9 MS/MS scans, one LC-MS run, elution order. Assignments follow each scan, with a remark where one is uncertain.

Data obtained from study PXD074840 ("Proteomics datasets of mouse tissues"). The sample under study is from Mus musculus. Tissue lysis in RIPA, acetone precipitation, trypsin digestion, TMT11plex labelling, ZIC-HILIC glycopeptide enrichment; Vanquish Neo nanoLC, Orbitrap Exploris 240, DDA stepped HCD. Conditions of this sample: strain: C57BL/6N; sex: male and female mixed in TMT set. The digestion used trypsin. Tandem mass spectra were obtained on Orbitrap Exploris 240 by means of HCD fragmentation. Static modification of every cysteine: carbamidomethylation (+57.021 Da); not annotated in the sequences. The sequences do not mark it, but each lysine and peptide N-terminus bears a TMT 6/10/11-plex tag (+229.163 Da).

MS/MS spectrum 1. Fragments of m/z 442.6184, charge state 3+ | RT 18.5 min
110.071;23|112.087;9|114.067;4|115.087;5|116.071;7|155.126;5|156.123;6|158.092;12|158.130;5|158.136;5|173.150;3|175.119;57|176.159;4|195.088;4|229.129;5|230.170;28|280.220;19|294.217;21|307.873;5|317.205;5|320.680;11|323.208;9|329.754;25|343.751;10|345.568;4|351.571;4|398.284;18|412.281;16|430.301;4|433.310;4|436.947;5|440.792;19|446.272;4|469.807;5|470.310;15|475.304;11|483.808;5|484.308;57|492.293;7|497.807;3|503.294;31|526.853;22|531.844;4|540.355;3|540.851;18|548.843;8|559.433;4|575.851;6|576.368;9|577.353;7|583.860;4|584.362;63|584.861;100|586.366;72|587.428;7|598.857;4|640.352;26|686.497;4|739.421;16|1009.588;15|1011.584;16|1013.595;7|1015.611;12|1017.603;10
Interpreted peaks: none made
Call: unassigned

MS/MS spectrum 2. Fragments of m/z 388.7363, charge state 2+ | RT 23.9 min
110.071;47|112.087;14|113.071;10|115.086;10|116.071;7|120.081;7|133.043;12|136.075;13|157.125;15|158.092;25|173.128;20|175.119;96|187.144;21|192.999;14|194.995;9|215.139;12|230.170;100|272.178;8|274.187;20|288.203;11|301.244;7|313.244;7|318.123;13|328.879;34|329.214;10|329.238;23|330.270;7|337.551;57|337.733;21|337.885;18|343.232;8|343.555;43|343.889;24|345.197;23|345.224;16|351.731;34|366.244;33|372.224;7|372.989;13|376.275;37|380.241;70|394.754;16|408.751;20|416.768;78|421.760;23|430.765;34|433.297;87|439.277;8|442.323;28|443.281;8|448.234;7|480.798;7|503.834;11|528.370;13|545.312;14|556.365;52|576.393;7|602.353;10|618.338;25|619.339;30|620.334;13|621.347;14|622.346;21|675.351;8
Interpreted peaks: none made
Call: unidentified

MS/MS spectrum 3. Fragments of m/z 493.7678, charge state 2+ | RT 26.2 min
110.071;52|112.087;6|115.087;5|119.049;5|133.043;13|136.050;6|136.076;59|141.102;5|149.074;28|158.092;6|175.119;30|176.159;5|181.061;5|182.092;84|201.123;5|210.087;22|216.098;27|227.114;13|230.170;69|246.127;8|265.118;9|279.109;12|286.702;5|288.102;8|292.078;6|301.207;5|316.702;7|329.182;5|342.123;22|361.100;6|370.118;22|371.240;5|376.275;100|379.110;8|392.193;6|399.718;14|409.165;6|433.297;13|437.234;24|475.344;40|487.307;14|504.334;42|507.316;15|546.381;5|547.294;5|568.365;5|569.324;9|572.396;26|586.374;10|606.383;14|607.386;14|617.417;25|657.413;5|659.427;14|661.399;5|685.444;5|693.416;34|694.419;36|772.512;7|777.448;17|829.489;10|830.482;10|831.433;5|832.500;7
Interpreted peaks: none made
Call: not identified

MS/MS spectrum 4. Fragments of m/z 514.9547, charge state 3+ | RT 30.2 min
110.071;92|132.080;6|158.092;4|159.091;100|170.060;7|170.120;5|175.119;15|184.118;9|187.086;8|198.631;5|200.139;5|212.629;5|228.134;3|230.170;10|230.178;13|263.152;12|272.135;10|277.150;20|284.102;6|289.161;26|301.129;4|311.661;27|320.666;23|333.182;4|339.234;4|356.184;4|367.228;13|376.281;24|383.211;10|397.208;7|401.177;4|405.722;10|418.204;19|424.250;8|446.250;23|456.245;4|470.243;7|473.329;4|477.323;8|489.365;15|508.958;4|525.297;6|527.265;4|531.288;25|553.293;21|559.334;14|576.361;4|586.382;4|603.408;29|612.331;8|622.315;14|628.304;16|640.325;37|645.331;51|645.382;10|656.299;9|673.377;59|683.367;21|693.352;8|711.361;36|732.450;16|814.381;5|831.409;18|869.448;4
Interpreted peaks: none made
Call: unknown
Some peaks fit a peptide that may have been co-isolated: HGESAWNLENR (3+), giving 175.119: y1; 289.161: y2; 418.204: y3; 424.250: b2; 531.288: y4; 553.293: b3; 640.325: b4; 645.331: y5; 711.361: b5; 831.409: y6

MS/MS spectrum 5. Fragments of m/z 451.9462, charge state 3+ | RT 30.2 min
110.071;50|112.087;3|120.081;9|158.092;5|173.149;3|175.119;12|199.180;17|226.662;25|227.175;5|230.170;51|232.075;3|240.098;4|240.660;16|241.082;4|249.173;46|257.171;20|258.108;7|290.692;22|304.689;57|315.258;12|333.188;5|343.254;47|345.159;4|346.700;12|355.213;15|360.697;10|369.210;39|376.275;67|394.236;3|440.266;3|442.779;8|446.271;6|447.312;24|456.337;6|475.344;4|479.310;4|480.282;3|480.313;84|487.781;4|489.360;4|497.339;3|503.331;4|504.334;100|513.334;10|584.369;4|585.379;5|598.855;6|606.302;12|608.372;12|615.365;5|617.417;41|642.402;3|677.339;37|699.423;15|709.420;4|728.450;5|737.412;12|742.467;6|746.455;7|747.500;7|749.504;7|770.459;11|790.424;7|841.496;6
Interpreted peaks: 110.071: Imm-H; 230.170: tag ion; 257.171: y2²⁺; 315.258: a1; 343.254: b1; 376.275: y1; 446.271: p-NH3³⁺; 456.337: b2; 513.334: y2; 584.369: y3; 585.379: b3; 642.402: b4; 699.423: b5; 742.467: a6; 770.459: b6; 841.496: b7
Call: IIEGGAAHK
Confidence in the match: 95%
Likely co-fragmented peptide: LHQELGAK (3+), giving 447.312: y2; 480.313: b2; 504.334: y3; 608.372: b3; 617.417: y4; 737.412: b4; 746.455: y5

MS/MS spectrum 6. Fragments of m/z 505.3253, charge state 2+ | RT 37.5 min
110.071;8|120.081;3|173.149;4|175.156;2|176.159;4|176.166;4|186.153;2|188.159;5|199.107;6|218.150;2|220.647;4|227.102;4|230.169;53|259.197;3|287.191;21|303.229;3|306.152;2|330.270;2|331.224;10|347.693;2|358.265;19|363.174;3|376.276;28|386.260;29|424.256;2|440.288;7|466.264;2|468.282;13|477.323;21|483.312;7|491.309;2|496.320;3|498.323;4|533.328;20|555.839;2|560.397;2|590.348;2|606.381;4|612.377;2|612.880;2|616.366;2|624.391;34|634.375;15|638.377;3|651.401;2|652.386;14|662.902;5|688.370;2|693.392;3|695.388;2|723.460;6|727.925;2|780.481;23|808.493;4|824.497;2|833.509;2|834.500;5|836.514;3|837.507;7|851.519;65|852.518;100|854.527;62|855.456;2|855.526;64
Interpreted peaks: none made
Call: not identified

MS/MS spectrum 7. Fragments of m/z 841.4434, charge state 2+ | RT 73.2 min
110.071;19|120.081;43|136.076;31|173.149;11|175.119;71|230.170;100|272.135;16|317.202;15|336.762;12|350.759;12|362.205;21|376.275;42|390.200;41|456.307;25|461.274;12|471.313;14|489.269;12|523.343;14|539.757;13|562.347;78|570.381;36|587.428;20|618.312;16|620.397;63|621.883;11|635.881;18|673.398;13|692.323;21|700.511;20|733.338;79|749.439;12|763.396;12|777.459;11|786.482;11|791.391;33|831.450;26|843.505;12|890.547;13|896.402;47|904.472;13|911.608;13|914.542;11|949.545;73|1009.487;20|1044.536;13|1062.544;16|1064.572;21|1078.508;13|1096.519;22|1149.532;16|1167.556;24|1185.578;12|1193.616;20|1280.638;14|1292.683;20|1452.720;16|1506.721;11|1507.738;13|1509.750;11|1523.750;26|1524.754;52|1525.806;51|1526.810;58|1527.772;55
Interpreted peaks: none made
Call: none found
Some peaks fit a peptide that may have been co-isolated: STCNVIASLIFAR (2+), giving 175.119: y1; 692.323: b4; 777.459: y7; 791.391: b5; 890.547: y8; 904.472: b6; 1062.544: b8

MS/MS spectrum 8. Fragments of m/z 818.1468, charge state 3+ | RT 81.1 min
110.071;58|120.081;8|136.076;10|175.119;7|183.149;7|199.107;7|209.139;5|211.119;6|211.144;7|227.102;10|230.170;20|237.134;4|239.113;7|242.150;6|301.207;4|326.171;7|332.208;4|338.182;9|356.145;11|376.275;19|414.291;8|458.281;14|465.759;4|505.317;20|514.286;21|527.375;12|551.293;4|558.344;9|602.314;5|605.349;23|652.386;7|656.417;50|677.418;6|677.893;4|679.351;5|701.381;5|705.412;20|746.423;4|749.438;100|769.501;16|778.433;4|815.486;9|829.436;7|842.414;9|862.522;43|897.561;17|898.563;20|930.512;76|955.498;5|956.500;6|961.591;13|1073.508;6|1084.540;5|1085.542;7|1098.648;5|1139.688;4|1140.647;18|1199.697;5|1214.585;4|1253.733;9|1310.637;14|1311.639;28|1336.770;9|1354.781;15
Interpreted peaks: none made
Call: unidentified
Some peaks fit a peptide that may have been co-isolated: ALLELQLEPEELYQTFQR (3+), giving 175.119: y1; 414.291: b2; 527.375: b3; 551.293: y4; 656.417: b4; 679.351: y5; 769.501: b5; 842.414: y6; 897.561: b6; 955.498: y7; 1084.540: y8; 1139.688: b8; 1310.637: y10

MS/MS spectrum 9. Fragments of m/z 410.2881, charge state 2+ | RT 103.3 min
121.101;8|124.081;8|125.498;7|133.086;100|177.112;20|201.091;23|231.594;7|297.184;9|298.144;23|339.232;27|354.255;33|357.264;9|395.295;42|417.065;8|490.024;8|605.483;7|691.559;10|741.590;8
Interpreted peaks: none made
Call: unassigned